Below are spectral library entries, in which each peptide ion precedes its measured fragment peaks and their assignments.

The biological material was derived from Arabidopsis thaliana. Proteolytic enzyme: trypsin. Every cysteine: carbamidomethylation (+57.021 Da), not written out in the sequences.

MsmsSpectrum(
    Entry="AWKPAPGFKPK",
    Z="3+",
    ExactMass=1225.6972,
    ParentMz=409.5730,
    mz_values=[86.097,99.055,110.071,120.081,129.102,130.086,132.081,136.075,147.113,159.091,161.012,169.097,170.059,175.119,179.022,187.086,199.180,226.155,227.175,230.127,244.164,246.126,256.002,265.959,298.154,304.111,337.205,416.257,430.245,433.210,478.261,485.295,489.753,545.302,554.309,576.350,591.345,673.401,704.427,841.492],
    intensity_values=[999,113,148,97,743,78,100,73,121,99,123,76,71,168,135,141,619,93,193,108,127,147,106,76,119,126,153,92,83,99,188,71,288,164,90,140,799,234,127,197],
    annotation=["","","","F immonium","y1-H2O","y1-NH3","","","y1","W immonium","","","","","","","","y2-H2O","","a2","y2","","","","","","y6++","","","","","y9++","","","b5","y5","","y6","","y8"]
)
Conf.: confident

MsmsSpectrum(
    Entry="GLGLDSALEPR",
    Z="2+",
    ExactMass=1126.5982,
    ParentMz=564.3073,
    mz_values=[84.081,85.011,86.097,87.045,89.060,92.017,110.072,116.107,120.081,129.103,133.086,134.994,136.076,143.118,147.113,159.113,160.043,171.113,175.119,176.020,177.112,178.053,201.125,210.025,228.134,238.181,255.145,272.172,286.140,313.224,385.181,401.213,514.300,546.232,555.303,585.337,672.370,787.392,900.474,957.503],
    intensity_values=[143,68,733,80,409,90,199,67,155,121,519,68,91,999,71,52,102,399,94,111,186,194,66,155,420,63,64,449,75,171,79,113,210,120,84,75,381,590,78,329],
    annotation=["","","L/I immonium","","","","","","","","","","","a2","","","","b2","y1","","","","","","b3","","y2-NH3","y2","internal-GLD","","","y3","y4","","parent-H2O++","y5","y6","y7","y8","y9"]
)
Conf.: confident

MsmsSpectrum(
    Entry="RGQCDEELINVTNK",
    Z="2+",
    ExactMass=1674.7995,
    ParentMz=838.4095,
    mz_values=[123.988,129.102,130.086,147.112,160.042,176.019,178.053,199.180,210.025,212.021,226.117,227.175,228.135,261.154,262.056,315.167,362.202,414.054,414.725,551.270,551.786,575.311,617.246,634.841,691.386,820.388,829.414,829.895,875.326,969.953,988.414,1068.542,1101.490,1102.585,1215.538,1286.611,1314.607,1415.648,1529.713,1530.683],
    intensity_values=[32,137,45,63,42,40,448,33,999,95,70,49,32,114,28,29,118,31,30,51,63,68,44,41,29,27,42,124,75,48,147,48,145,77,78,60,89,45,41,29],
    annotation=["","y1-H2O","y1-NH3","y1","","","","","","","","","","y2","","internal-NVT","y3","","","","","y5","b5","","","","","parent-NH3++","b7","","b8","","b9","","b10","a11","b11","b12","b13",""]
)
Conf.: confident

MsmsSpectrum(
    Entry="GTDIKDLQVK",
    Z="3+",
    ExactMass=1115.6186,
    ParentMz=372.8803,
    mz_values=[84.045,84.081,86.060,86.097,88.040,91.058,96.045,101.071,113.071,129.102,130.086,131.081,141.066,147.113,159.076,171.076,175.119,178.053,201.123,217.081,229.117,246.181,256.092,285.008,287.007,355.070,356.228,357.067,357.175,357.212,365.726,366.876,422.268,472.237,479.781,487.323,584.343,585.326,602.350,730.445],
    intensity_values=[160,407,351,573,63,104,116,87,422,999,200,639,205,330,316,46,45,86,639,69,89,212,186,55,137,176,45,278,70,213,227,102,266,58,248,162,89,67,448,380],
    annotation=["Q-NH3 immonium","K-NH3 immonium","","L/I immonium","D immonium","","","Q immonium","","y1-H2O","y1-NH3","a2","b2-H2O","y1","b2","","","","internal-DI-CO","internal-TD","internal-DI","y2","b3-H2O","","","","y3-H2O","","internal-DLQ","y3-NH3","y6++","parent-H2O+++","y7++","internal-DIKD","y8++","y4","y5-H2O","y5-NH3","y5","y6"]
)
Conf.: confident

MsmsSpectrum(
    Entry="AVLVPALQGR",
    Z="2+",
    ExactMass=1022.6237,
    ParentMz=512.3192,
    mz_values=[72.081,74.061,84.045,84.081,85.011,86.097,101.071,102.055,110.071,120.081,129.066,129.102,130.086,136.075,143.118,147.112,169.097,171.112,173.128,175.119,178.053,185.164,186.124,197.129,210.025,213.159,215.139,235.143,239.174,244.165,269.106,284.196,321.191,355.269,381.150,473.281,641.371,740.439,761.373,853.519],
    intensity_values=[395,37,102,234,37,664,50,55,76,154,43,344,96,237,241,115,58,472,55,138,48,145,44,66,99,45,52,93,90,42,127,653,154,58,62,48,999,85,60,102],
    annotation=["V immonium","","Q-NH3 immonium","","","L/I immonium","Q immonium","","","","","","","","a2","","internal-PA","b2","","y1","","internal-VL-CO","","internal-VP","","internal-VL","","","","","","b3","y6++","","","y4","y6","y7","","y8"]
)
Conf.: confident